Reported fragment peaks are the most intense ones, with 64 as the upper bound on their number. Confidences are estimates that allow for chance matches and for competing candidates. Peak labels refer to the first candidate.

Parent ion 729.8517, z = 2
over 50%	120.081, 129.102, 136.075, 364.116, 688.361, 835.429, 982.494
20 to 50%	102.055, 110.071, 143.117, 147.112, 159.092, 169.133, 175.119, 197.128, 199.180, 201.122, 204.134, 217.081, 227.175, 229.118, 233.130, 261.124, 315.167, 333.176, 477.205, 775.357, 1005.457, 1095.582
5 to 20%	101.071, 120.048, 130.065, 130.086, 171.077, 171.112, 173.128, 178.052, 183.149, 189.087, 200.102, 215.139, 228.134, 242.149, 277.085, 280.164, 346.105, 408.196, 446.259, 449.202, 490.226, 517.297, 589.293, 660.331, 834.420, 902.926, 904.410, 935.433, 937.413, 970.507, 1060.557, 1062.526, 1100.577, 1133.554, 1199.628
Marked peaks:
147.11	y_1+
204.13	y_2+
333.18	y_3+
446.26	y_4+
517.30	y_5+
688.36	y_7+
835.43	y_8+
982.49	y_9+
1095.58	y_10+
217.08	b_2+
364.12	b_3+
477.21	b_4+
129.10	y_1-H2O+
130.09	y_1-NH3+
315.17	y_3-H2O+
346.11	b_3-H2O+
1062.53	b_10-CH4SO+
189.09	a_2+
233.13	M[+15.9949]L-CO internal
261.12	M[+15.9949]L internal
277.09	EM[+15.9949] internal
408.20	M[+15.9949]LF internal
102.06	imm. E
120.08	imm. F
Ranking: {"SEM[+15.9949]LFFGNAIEGK": 0.99}
Formula: C65H99N15O21S
Calculated mass: 1457.6861 Da
Error: +1.9 ppm
Intensity explained: 57%
Bonds covered: 10 of 12
Measured neutral mass: 1457.689 Da
Residues the ladder does not order: S1-E2, G7-N8

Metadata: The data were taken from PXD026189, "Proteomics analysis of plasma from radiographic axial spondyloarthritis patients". The origin of the sample is Homo sapiens. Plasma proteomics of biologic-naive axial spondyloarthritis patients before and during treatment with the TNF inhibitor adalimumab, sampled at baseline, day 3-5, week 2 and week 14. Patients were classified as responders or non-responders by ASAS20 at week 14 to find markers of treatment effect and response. Experimental condition: material: depleted plasma; treatment: adalimumab; clinical group: axial spondyloarthritis, responder. Digestion: trypsin. Spectra from Q Exactive HF.